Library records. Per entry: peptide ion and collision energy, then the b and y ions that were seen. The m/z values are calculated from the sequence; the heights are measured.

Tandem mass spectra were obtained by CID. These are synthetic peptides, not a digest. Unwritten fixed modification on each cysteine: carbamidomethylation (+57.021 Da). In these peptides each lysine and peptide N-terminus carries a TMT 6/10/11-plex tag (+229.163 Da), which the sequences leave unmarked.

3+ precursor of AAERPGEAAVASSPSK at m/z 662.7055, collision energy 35
[280.6839,13.56] (y3++)
[301.2073,5.08] (b1+)
[324.1999,1.70] (y4++)
[329.1977,6.78] (b4++)
[372.2444,5.08] (b2+)
[376.2757,22.03] (y1+)
[377.7241,5.08] (b5++)
[403.2345,3.39] (y6++)
[406.2348,6.78] (b6++)
[463.3078,20.34] (y2+)
[470.7561,23.73] (b7++)
[501.2870,15.26] (b3+)
[506.2747,10.17] (b8++)
[541.7932,49.15] (b9++)
[560.3605,100.00] (y3+)
[591.3275,71.19] (b10++)
[616.8378,3.39] (y11++)
[626.8460,49.15] (b11++)
[647.3926,49.15] (y4+)
[670.3620,44.07] (b12++)
[713.8781,71.19] (b13++)
[734.4246,52.54] (y5+)
[743.4148,20.34] (y13++)
[805.4617,44.07] (y6+)
[807.9361,6.78] (y14++)
[843.4547,23.73] (y15++)
[904.5301,8.47] (y7+)
[940.5049,3.39] (b7+)
[975.5672,6.78] (y8+)
[1011.5421,1.70] (b8+)
[1046.6044,10.17] (y9+)
[1082.5792,6.78] (b9+)
[1181.6476,6.78] (b10+)
[1252.6847,6.78] (b11+)
[1329.7212,5.08] (y12+)
[1339.7168,3.39] (b12+)
[1426.7488,5.08] (b13+)

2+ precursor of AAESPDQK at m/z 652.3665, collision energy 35
[301.2073,6.00] (b1+)
[372.2444,5.00] (b2+)
[376.2757,12.00] (y1+)
[501.2870,32.01] (b3+)
[502.2665,1.00] (y7++)
[504.3343,79.00] (y2+)
[588.3190,26.00] (b4+)
[619.3613,4.00] (y3+)
[685.3718,1.00] (b5+)
[716.4140,18.99] (y4+)
[800.3987,100.00] (b6+)
[803.4460,30.00] (y5+)
[928.4573,7.00] (b7+)
[932.4886,8.00] (y6+)
[1003.5258,14.00] (y7+)

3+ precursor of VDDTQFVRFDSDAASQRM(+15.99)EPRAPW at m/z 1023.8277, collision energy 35
[444.2656,13.64] (b2+)
[559.2925,31.81] (b3+)
[626.3409,100.00] (y5+)
[708.3461,77.29] (y12++)
[726.8697,18.18] (b10++)
[755.3835,9.09] (y6+)
[788.3987,4.54] (b5+)
[809.3755,36.35] (y14++)
[827.8992,27.27] (b12++)
[863.4177,18.18] (b13++)
[866.8890,4.54] (y15++)
[898.9363,13.64] (b14++)
[902.4189,9.09] (y7+)
[935.4672,13.64] (b6+)
[940.4232,9.09] (y16++)
[942.4523,9.09] (b15++)
[1006.4816,31.81] (b16++)
[1068.0079,4.54] (y18++)
[1190.6367,36.35] (b8+)
[1222.5712,50.00] (b19++)
[1256.0953,27.27] (y21++)
[1313.6088,9.09] (y22++)
[1415.6848,4.54] (y12+)
[1452.7321,22.73] (b10+)
[1654.7910,22.73] (b12+)

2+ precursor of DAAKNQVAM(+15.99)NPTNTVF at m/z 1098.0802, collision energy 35
[345.1971,9.00] (b1+)
[416.2343,1.00] (b2+)
[581.2930,3.00] (y5+)
[628.8718,2.00] (b8++)
[678.3457,9.00] (y6+)
[702.3895,3.00] (b9++)
[759.4109,26.00] (b10++)
[792.3887,5.00] (y7+)
[807.9373,7.00] (b11++)
[844.5293,11.00] (b4+)
[858.4612,21.00] (b12++)
[890.4667,1.00] (y14++)
[915.4827,56.98] (b13++)
[925.9852,7.00] (y15++)
[939.4241,2.00] (y8+)
[958.5722,28.00] (b5+)
[966.0065,60.01] (b14++)
[1010.4612,6.00] (y9+)
[1015.5407,100.00] (b15++)
[1086.6307,6.00] (b6+)
[1185.6992,27.00] (b7+)
[1256.7363,18.99] (b8+)
[1351.6311,2.00] (y12+)
[1403.7717,13.00] (b9+)
[1517.8146,20.00] (b10+)
[1715.9150,2.00] (b12+)
[1850.9633,5.00] (y15+)